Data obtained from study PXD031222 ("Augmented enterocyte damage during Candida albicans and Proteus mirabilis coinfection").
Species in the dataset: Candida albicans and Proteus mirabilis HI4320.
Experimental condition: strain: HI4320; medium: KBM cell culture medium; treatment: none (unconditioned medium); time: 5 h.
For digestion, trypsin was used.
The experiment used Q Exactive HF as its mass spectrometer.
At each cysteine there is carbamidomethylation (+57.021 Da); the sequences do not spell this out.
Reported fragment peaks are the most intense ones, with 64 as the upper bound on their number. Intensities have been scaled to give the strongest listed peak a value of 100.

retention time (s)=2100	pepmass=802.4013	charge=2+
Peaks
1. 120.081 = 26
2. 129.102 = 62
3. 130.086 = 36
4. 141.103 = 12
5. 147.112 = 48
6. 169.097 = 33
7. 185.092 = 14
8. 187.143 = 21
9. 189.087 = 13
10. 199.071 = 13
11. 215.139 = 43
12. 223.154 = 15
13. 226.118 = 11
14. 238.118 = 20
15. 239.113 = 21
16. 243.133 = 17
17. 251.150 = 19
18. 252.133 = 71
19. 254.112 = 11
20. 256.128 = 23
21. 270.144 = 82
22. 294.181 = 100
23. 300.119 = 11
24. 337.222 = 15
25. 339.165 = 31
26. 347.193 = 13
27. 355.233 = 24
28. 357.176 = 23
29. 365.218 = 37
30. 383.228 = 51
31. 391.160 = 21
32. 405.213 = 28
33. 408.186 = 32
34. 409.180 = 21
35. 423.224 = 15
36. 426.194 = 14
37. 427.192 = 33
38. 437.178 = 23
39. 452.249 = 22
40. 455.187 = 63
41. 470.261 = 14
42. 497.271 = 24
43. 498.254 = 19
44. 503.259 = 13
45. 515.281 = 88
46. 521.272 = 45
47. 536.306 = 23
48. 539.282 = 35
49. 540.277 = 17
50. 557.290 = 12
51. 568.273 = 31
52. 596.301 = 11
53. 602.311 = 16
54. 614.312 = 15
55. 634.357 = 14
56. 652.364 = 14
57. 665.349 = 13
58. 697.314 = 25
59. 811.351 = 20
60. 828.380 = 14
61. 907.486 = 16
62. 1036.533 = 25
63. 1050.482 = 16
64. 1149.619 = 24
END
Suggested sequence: DTTHLENKELEFK (confidence 0.99)
Chemical formula: C70H110N18O25
Calculated mass: 1602.7890 Da
Matched intensity: 42%
Measured neutral mass: 1602.788 Da
Peaks accounted for: 147.112 [y1], 294.181 [y2], 423.224 [y3], 536.306 [y4], 665.349 [y5], 907.486 [y7], 1036.533 [y8], 1149.619 [y9], 455.187 [b4], 568.273 [b5], 697.314 [b6], 811.351 [b7], 129.102 [y1-H2O], 130.086 [y1-NH3], 405.213 [y3-H2O], 199.071 [b2-H2O], 300.119 [b3-H2O], 437.178 [b4-H2O], 1050.482 [b9-H2O], 189.087 [a2], 427.192 [a4], 540.277 [a5], 339.165 [internal LEN-H2O], 357.176 [internal LEN], 120.081 [immonium F]